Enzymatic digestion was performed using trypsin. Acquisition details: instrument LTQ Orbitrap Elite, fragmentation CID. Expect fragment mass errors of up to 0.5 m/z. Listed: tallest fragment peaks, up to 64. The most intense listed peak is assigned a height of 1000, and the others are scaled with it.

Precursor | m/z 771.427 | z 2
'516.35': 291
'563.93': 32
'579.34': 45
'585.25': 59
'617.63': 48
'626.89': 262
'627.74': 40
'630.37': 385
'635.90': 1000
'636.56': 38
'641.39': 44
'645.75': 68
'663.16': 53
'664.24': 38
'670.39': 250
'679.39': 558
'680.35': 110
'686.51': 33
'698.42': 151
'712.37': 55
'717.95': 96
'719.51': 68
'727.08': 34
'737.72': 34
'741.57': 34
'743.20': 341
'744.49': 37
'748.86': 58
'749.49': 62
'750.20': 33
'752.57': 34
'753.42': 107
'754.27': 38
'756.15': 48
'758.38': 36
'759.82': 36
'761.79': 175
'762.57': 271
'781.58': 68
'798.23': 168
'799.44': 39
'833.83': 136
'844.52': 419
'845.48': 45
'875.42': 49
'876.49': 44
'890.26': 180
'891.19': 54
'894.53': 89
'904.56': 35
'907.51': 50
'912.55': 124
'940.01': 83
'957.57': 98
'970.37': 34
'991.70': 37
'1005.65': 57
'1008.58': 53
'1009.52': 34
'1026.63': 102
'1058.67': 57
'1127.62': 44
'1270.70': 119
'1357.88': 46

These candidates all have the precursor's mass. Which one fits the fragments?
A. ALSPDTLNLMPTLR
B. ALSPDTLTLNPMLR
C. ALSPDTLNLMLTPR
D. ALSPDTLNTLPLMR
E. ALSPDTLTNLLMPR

Answer: B, ALSPDTLTLNPMLR. The matched b and y ions number 10 for A, 15 for B, 10 for C, 11 for D and 13 for E.

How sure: 99%
Labelled peaks:
516.35: y(4)
630.37: y(5)
844.52: y(7)
957.57: y(8)
1058.67: y(9)
1270.70: y(11)
635.90: y(11)++
1357.88: y(12)
679.39: y(12)++
585.25: b(6)
698.42: b(7)
799.44: b(8)
912.55: b(9)
1026.63: b(10)
626.89: y(11)-H2O++
894.53: b(9)-H2O
1008.58: b(10)-H2O
670.39: a(7) or y(12)-H2O++
762.57: precursor-H2O++
845.48: y(7) iso1